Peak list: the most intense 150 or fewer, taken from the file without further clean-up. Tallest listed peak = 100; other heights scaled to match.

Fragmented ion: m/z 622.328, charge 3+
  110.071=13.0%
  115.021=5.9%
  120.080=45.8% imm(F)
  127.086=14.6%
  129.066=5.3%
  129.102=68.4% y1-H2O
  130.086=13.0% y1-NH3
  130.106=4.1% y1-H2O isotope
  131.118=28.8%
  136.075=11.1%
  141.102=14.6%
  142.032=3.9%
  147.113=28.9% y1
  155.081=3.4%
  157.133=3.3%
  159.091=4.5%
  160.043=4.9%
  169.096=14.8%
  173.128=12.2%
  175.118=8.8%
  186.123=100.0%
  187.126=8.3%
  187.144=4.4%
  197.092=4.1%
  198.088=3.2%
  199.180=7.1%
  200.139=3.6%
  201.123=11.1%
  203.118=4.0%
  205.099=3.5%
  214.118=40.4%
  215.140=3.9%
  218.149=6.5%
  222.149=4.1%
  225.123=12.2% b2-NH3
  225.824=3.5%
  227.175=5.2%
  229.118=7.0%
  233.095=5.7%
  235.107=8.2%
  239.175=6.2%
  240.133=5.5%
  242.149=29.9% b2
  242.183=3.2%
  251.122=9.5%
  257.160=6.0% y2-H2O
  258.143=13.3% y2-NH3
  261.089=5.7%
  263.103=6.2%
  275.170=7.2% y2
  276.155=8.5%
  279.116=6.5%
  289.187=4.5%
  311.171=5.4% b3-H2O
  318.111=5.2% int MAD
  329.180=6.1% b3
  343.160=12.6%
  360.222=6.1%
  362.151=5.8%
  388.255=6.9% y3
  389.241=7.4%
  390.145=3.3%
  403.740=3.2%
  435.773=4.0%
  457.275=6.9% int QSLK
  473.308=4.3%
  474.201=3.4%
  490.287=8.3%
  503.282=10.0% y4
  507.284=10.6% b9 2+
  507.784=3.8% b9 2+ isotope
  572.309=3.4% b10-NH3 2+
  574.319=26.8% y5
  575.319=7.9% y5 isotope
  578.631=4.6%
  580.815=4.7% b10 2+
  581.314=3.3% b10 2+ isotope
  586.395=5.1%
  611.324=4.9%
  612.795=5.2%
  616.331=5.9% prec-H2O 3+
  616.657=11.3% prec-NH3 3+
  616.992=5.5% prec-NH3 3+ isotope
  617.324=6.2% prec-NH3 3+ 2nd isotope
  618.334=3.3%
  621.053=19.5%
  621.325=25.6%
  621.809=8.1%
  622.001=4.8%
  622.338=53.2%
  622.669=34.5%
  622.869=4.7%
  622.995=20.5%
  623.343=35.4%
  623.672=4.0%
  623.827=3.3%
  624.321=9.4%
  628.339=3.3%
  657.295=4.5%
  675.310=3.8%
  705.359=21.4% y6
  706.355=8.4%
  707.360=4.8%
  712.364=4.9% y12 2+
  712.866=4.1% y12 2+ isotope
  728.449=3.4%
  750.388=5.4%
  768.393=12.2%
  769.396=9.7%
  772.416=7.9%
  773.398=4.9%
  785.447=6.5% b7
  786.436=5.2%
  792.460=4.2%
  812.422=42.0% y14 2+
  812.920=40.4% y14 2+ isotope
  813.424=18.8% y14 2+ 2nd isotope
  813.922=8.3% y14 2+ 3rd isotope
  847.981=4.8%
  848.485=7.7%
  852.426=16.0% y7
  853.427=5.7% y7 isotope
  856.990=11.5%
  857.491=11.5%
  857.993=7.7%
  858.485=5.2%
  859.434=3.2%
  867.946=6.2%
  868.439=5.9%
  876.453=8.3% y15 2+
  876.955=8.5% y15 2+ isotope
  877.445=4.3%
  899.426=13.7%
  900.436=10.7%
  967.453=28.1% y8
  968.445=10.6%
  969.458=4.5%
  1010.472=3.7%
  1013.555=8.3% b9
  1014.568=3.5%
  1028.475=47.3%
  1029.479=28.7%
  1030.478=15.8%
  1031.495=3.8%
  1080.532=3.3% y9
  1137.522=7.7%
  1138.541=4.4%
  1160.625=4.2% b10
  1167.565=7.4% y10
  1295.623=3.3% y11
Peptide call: IQSLKQSIDFMADLQK (prob. 0.99)
Chemical formula: C82H137N21O26S
Calculated monoisotopic mass: 1863.9764 Da
Share of listed intensity explained: 36%
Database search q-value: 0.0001
Protein match: Bromodomain-containing protein 7 (BRD7, Q9NPI1)
Location: 237-252
Protein's organism: Homo sapiens
Residues the ladder does not order: none
Further peaks fit a co-eluting peptide: NVEMFMTIEK/2 at m/z 621.30, with 214.118 -> b2 | 276.155 -> y2 | 343.160 -> b3 | 389.241 -> y3 | 474.201 -> b4 | 490.287 -> y4 | 621.325 -> y5 | 768.393 -> y6 | 1028.475 -> y8

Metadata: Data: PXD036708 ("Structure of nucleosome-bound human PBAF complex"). Species sampled: Homo sapiens. Conditions of this sample: strain: Expi293F; material: purified recombinant PBAF complex bound to acetylated nucleosome; treatment: DSS cross-linking with ADP-BeF3. Protein cleavage by trypsin. Fragmentation by HCD; spectra measured on Q Exactive.